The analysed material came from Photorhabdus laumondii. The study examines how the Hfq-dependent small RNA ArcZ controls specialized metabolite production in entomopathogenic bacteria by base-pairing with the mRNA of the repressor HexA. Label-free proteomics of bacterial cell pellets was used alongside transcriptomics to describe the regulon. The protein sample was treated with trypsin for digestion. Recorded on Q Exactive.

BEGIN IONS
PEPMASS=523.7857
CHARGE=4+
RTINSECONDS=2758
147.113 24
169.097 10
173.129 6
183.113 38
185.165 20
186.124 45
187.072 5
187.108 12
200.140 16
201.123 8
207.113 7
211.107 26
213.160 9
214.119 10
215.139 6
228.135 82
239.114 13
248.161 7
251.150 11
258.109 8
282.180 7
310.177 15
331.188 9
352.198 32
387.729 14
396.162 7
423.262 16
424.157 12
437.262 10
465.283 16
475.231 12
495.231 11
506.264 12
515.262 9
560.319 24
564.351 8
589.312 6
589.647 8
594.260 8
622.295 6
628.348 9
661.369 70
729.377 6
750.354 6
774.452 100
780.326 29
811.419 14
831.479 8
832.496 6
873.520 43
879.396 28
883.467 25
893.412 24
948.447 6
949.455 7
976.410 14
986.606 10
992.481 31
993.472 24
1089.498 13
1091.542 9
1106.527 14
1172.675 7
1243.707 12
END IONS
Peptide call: LNVGDNHVAGELVITHLYK
ID confidence: secure
Backbone bonds with an ion: 13 of 18 | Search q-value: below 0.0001 | From protein: AMP-binding protein (GPY51_13705, A0A6L9JTI8) | Residues the ladder does not order: L1-N2, G4-H7, G10-E11
Annotated peaks:
- y(1), 147.113
- y(2), 310.177
- y(3), 423.262
- y(4), 560.319
- y(5), 661.369
- y(5)++, 331.188
- y(6), 774.452
- y(6)++, 387.729
- y(7), 873.520
- y(7)++, 437.262
- y(8), 986.606
- y(10), 1172.675
- y(11), 1243.707
- y(16)++, 883.467
- y(16)+++, 589.312
- b(2), 228.135
- b(7), 750.354
- b(11), 1106.527
- b(2)-NH3, 211.107
- b(11)-NH3, 1089.498
- a(2), 200.140
- internal LV-CO, 185.165
- internal NV-CO, 186.124
- internal GE, 187.072
- internal LV, 213.160
- internal NV, 214.119
- internal IT, 215.139
- internal TH, 239.114
- internal HL, 251.150
- internal AGE, 258.109
- internal ITH, 352.198
- internal GDNH, 424.157
- internal ITHL, 465.283
- internal THLY, 515.262
- y(16)+++ M+1, 589.647